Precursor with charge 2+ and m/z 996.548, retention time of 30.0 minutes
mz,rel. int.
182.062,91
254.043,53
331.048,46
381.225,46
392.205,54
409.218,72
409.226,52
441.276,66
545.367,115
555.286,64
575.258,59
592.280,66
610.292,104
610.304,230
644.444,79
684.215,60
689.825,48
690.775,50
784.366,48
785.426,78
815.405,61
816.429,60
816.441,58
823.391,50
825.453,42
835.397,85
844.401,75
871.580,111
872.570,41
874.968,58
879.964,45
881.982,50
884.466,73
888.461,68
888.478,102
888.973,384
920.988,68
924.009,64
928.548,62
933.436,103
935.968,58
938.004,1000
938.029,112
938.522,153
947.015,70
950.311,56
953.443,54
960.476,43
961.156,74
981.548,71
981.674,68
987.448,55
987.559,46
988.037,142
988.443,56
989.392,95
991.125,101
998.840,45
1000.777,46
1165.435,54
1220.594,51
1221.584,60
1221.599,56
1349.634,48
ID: AHSLSNPGAGSAAVQVSKLVV
Estimated confidence: 90%
Modified residues: none
Theoretical neutral mass: 1991.0800 Da
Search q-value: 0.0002
Residues whose order the peaks leave open: A1-L4, S5-N6, P7-A9, G10-V14, S17-L19
What each peak is: y5 = 545.367; y6 = 644.444; b4 = 409.218; b6 = 610.292; b9 = 835.397; b14 = 1220.594; b19++ = 888.478; b20++ = 938.004; b6-H2O = 592.280; b19-NH3++ = 879.964; a4 = 381.225; p-H2O++ = 987.559; p-NH3++ = 988.037; b14 isotope = 1221.599

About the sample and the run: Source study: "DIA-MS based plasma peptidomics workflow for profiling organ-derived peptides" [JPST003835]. Biological source: Mus musculus. Experimental condition: material: pancreas; extract: endogenous peptide extract. These peptides were analyzed without prior protease digestion. Source instrument: timsTOF HT.